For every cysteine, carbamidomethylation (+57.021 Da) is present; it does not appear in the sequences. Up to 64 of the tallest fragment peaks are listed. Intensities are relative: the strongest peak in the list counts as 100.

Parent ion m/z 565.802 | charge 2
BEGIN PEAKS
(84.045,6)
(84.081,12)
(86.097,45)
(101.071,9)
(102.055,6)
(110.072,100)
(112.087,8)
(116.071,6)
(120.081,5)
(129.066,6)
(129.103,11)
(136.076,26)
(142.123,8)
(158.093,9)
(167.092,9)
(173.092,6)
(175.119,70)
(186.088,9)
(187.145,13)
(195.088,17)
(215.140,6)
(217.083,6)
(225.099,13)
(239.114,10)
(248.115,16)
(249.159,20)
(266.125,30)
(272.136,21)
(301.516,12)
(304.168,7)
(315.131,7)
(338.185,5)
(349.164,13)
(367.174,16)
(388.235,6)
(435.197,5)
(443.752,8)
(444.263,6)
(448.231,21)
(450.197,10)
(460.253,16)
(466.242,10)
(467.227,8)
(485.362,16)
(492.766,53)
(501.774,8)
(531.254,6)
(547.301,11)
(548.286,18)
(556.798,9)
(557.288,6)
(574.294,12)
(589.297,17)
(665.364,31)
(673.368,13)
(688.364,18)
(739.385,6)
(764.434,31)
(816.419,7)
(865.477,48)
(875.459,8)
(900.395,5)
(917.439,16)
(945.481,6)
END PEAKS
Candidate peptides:
* AGHTVVVYER [0.99]
Modifications: none | Elemental formula: C50H79N15O15 | Monoisotopic mass: 1129.5880 Da | Explained intensity: 62% | Bond coverage: 6 of 9 | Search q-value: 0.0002 | Protein: Glutamate synthase subunit beta (OGH68_08785, A0ABY6I3K6) | Organism: Streptomyces peucetius | Residues the ladder does not order: A1-G2, Y8-E9
Peak identities: 175.119 [y1], 467.227 [y3], 665.364 [y5], 764.434 [y6], 865.477 [y7], 501.774 [y8^2], 129.066 [b2], 266.125 [b3], 367.174 [b4], 466.242 [b5], 158.093 [y1-NH3], 450.197 [y3-NH3], 548.286 [y4-H2O], 492.766 [y8-H2O^2], 248.115 [b3-H2O], 349.164 [b4-H2O], 448.231 [b5-H2O], 547.301 [b6-H2O], 101.071 [a2], 556.798 [parent-H2O^2], 557.288 [parent-NH3^2], 167.092 [int GH-CO], 195.088 [int GH], 239.114 [int HT], 338.185 [int HTV], 84.045 [immonium E-H2O], 102.055 [immonium E], 110.072 [immonium H], 112.087 [immonium R-NH3], 136.076 [immonium Y]

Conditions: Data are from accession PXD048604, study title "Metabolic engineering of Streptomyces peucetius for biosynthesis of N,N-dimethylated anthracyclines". The sample derives from Streptomyces peucetius subsp. caesius. The protease here was trypsin. Run on Q Exactive HF, fragmented with HCD.